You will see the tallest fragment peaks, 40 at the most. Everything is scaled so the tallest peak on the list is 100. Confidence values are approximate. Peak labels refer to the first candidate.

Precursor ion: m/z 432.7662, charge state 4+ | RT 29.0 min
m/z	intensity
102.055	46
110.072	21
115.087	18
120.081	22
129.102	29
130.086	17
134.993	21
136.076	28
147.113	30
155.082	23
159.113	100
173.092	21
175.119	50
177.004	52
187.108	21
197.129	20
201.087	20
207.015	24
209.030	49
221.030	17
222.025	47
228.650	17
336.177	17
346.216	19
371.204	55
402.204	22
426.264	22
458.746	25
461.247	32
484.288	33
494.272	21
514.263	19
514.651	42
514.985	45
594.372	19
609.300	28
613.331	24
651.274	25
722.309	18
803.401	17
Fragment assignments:
  175.119 y1 +R
  130.086 y3 3+ +GR
  426.264 y8 2+
  514.651 y14 3+
  187.108 b2 +SV
  159.113 a2
  514.985 y14 3+ isotope
First choice: SVVQRPLPPVVAPGRR [0.90]
Mods: none; Theoretical neutral mass: 1727.0319 Da; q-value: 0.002; Residues the ladder does not order: S1-V2, V3-P8, P9-P13, G14-R15
Likely co-fragmented peptide: VRDLEAELDQEQRK (4+, m/z 432.98): y1 147.113, b3 371.204, b4 484.288, b5 613.331, y6 803.401

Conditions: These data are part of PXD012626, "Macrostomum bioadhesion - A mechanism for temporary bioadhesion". Sample origin: Macrostomum lignano. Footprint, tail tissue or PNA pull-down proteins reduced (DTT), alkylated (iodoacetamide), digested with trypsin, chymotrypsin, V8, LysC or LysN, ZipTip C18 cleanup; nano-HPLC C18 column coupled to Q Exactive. Digestion: trypsin. Instrument used: Q Exactive. Fragmentation used: HCD.